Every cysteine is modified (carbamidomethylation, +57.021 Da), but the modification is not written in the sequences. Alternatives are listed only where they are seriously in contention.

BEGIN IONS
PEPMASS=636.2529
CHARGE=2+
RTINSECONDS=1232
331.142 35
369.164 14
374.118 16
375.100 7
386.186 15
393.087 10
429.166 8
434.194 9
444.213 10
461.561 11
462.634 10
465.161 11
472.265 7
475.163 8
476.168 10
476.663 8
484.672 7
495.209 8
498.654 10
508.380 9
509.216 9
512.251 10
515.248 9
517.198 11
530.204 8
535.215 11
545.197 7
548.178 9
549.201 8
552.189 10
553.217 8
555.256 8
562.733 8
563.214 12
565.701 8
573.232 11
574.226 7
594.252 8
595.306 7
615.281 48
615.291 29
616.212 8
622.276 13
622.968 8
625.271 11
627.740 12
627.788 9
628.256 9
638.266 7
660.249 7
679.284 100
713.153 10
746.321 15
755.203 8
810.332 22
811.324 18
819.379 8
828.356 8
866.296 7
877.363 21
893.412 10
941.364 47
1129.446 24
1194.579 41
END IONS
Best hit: MAQMMGGGDM[+15.9949]AR, 0.90
PTMs: oxidation on M10
Monoisotopic mass: 1270.4927 Da
Mass error: -1.1 ppm
Bonds covered: 3 of 11
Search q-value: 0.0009
Source protein: Signal recognition particle protein (srp, A0A0H3CCF4)
Position in protein: 442-453
Species: Caulobacter vibrioides
Observed mass: 1270.491 Da
Order not shown by the fragments: M1-A2, G6-R12
Ion assignments: 679.284 y7; 941.364 y9; 535.215 y10^2+; 331.142 b3; 615.281 y7-64; 746.321 y8-64; 877.363 y9-64; 627.740 precursor-17^2+

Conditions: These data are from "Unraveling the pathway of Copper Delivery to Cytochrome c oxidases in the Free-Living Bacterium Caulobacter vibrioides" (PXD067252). Organism: Caulobacter vibrioides NA1000. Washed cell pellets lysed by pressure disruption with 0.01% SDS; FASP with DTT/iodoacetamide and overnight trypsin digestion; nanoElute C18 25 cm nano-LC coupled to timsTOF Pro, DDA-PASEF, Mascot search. Conditions of this sample: strain: NA1000; material: whole cells. Digestion: trypsin. Spectra from timsTOF Pro.